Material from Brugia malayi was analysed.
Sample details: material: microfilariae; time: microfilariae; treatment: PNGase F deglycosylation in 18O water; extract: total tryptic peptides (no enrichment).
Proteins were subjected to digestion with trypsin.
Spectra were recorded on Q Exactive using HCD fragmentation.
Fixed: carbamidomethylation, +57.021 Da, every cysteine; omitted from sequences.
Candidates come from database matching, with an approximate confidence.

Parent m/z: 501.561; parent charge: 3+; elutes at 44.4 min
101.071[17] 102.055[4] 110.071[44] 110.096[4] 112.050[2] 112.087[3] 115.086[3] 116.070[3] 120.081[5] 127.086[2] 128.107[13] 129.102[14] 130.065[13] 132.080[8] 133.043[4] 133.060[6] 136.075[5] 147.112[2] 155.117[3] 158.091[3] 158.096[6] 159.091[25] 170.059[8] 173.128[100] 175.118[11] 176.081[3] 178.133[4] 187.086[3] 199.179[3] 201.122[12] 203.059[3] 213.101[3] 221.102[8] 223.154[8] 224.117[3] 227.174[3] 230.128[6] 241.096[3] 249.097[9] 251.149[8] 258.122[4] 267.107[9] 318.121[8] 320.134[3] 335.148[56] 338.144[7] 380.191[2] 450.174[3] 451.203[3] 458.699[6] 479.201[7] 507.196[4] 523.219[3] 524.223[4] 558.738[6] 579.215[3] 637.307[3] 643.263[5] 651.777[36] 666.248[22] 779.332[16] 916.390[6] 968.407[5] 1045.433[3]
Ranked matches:
* TVWAEHLSEDCR, probability 0.99
Modified residues: only the fixed ones
Elemental formula: C63H95N19O22S
Explained intensity: 72%
Bonds covered: 10 of 11
Source protein: 60S ribosomal protein L3, putative (bma-rpl-3, A0A158PYZ0)
Location: 138-149
Marked peaks:
101.071[17] [unassigned] 102.055[4] [E immonium] 110.071[44] [H immonium] 110.096[4] [unassigned] 112.050[2] [unassigned] 112.087[3] [R-17 immonium] 115.086[3] [unassigned] 116.070[3] [unassigned] 120.081[5] [unassigned] 127.086[2] [unassigned] 128.107[13] [unassigned] 129.102[14] [unassigned] 130.065[13] [unassigned] 132.080[8] [unassigned] 133.043[4] [C(cam) immonium] 133.060[6] [unassigned] 136.075[5] [unassigned] 147.112[2] [unassigned] 155.117[3] [unassigned] 158.091[3] [y(1)-17] 158.096[6] [unassigned] 159.091[25] [W immonium] 170.059[8] [unassigned] 173.128[100] [a(2)] 175.118[11] [y(1)] 176.081[3] [unassigned] 178.133[4] [unassigned] 187.086[3] [unassigned] 199.179[3] [unassigned] 201.122[12] [b(2)] 203.059[3] [unassigned] 213.101[3] [unassigned] 221.102[8] [unassigned] 223.154[8] [internal HL-28] 224.117[3] [unassigned] 227.174[3] [unassigned] 230.128[6] [internal WA-28] 241.096[3] [unassigned] 249.097[9] [internal EH-18] 251.149[8] [internal HL] 258.122[4] [internal WA] 267.107[9] [internal EH] 318.121[8] [y(2)-17] 320.134[3] [internal AEH-18] 335.148[56] [y(2)] 338.144[7] [internal AEH] 380.191[2] [internal EHL] 450.174[3] [y(3)] 451.203[3] [unassigned] 458.699[6] [y(7)^2+] 479.201[7] [unassigned] 507.196[4] [unassigned] 523.219[3] [y(8)^2+] 524.223[4] [internal WAEH] 558.738[6] [y(9)^2+] 579.215[3] [y(4)] 637.307[3] [unassigned] 643.263[5] [y(10)-17^2+] 651.777[36] [y(10)^2+] 666.248[22] [y(5)] 779.332[16] [y(6)] 916.390[6] [y(7)] 968.407[5] [unassigned] 1045.433[3] [y(8)]